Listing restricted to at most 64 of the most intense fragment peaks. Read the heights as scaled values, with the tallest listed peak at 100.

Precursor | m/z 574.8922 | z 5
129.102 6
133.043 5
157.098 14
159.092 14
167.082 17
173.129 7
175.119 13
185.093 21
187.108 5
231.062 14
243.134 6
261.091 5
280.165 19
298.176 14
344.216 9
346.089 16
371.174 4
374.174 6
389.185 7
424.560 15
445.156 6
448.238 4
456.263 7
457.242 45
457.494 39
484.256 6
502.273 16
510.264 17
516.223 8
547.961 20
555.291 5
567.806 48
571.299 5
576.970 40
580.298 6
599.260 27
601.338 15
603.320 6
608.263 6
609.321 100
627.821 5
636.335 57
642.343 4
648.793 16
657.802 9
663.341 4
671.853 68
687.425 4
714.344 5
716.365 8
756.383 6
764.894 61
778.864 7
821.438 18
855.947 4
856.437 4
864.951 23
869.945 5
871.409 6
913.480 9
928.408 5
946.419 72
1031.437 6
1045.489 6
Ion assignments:
y1	175.12
y6	687.43
y6^2	344.22
y10^2	567.81
y11^2	636.34
y11^3	424.56
y12^2	671.85
y12^3	448.24
y13^2	764.89
y13^3	510.26
y14^2	821.44
y14^3	547.96
y15^2	864.95
y15^3	576.97
y16^2	913.48
y16^3	609.32
y17^3	642.34
b3	389.19
b4	502.27
b5	601.34
b6	716.37
b8	946.42
b9	1045.49
y8-17^2	457.24
y11-17^2	627.82
y12-17^2	663.34
y13-17^2	756.38
y15-18^2	855.95
y15-17^2	856.44
b3-18	371.17
b4-18	484.26
b8-18	928.41
int(PS-28)	157.10
int(PS-18)	167.08
int(PS)	185.09
int(SV)	187.11
int(DD)	231.06
int(EI)	243.13
int(ME)	261.09
int(PSL-18)	280.17
int(PSL)	298.18
int(DDD)	346.09
int(MEI)	374.17
int(VDDD)	445.16
int(PSLWA)	555.29
W immonium	159.09
Ranking:
  KMEIVDDDVPSLWAHGFQDRVASVR | 99%
Modifications: none
Calculated monoisotopic mass: 2869.4181 Da
Protein's organism: Bos taurus

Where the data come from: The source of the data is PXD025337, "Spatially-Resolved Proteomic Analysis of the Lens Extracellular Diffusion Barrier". The biological material was derived from Bos taurus. Experimental condition: material: lens cortex (laser capture microdissected). Cleaved with trypsin. Measured on Q Exactive Plus (HCD).